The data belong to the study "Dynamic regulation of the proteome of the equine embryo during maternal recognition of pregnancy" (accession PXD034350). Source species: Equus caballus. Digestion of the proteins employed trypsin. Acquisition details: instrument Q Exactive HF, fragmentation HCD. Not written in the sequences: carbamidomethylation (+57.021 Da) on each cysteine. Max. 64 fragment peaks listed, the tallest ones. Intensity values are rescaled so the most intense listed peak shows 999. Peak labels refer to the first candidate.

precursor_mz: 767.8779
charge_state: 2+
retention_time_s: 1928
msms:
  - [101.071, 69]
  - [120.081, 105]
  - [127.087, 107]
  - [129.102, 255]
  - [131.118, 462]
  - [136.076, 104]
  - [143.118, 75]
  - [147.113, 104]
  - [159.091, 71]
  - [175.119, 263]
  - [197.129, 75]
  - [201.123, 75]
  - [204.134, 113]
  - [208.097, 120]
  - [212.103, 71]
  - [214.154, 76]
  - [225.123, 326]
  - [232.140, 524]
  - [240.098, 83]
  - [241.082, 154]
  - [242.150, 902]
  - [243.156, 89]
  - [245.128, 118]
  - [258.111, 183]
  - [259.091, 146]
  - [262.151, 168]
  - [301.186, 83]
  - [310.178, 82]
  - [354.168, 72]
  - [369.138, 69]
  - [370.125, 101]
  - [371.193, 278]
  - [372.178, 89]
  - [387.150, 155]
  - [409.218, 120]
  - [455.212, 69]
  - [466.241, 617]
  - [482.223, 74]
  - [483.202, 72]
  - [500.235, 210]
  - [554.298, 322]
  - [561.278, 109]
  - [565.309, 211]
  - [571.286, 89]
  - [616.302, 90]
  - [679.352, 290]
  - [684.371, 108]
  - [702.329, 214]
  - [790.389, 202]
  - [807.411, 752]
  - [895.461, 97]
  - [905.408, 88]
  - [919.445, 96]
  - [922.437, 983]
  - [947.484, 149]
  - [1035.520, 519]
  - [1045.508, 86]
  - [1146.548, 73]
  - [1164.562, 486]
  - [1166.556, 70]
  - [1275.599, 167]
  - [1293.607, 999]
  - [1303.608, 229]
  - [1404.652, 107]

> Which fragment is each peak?
y1 +R: 175.119
y2 +S: 262.151
y3 +F: 409.218
y4 +G: 466.241
y5 +V: 565.309
y6 +N: 679.352
y7 +Q: 807.411
y8 +D: 922.437
y9 +I: 1035.520
y10 +E: 1164.562
y11 +E: 1293.607
b2 +IQ: 242.150
b3 +E: 371.193
b4 +E: 500.235
y2-NH3: 245.128
y7-NH3: 790.389
y8-NH3: 905.408
y10-H2O: 1146.548
y11-H2O: 1275.599
y12-H2O^2: 702.329
b2-NH3: 225.123
b3-NH3: 354.168
b4-H2O: 482.223
a2: 214.154
int. QE-H2O: 240.098
int. EE-H2O: 241.082
int. QE: 258.111
int. EE: 259.091
int. QEE-H2O: 369.138
int. EEI: 372.178
int. QEE: 387.150
immonium Q: 101.071
immonium F: 120.081
b2 isotope: 243.156

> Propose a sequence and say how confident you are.
IQEEIDQNVGFSR, almost certain, 99%

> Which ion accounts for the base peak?
The ion observed at m/z 1293.607 is y11. It represents the last 11 residues (EEIDQNVGFSR), charge 1+.

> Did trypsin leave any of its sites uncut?
No site was missed.

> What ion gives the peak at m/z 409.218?
The peak at m/z 409.218 is the ion y3, which here means the last 3 residues (FSR), charge 1+.